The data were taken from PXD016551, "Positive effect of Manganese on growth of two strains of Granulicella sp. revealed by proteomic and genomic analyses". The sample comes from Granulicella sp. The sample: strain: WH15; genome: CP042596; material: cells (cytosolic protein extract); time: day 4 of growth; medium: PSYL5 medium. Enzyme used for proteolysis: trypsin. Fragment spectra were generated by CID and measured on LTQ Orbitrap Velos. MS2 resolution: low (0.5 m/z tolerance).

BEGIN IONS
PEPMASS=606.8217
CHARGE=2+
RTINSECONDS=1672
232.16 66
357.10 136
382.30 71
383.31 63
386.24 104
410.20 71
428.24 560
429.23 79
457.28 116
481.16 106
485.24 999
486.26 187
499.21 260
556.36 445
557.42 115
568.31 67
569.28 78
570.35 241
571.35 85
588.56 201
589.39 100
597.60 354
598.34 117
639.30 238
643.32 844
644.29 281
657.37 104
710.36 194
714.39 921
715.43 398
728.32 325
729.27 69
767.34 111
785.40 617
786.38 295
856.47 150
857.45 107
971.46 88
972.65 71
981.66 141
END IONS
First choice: LGADAAASAGPVGR (confident)
Mods: none; Mass error: +2.5 ppm; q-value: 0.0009; Protein match: Ysc84 actin-binding domain-containing protein (GRAN_0296, A0A4Q0T5T7); Measured neutral mass: 1211.629 Da
Peak labels:
- y5, 485.24
- y8, 714.39
- y7, 643.32
- y9, 785.40
- y4 or b5, 428.24
- y6, 556.36
- y8 13C, 715.43
- parent-H2O++, 597.60
- b9, 728.32
- y9 13C, 786.38
- y7 13C, 644.29
- b6, 499.21
- b7, 570.35
- b8-H2O, 639.30
- b9-H2O, 710.36
- y10, 856.47
- b4, 357.10
- y6 13C, 557.42
- b10-H2O, 767.34
- y10 13C, 857.45
- b6-H2O, 481.16
- b8, 657.37
- y11, 971.46
- b7 13C, 571.35
- b9 13C, 729.27
- y2, 232.16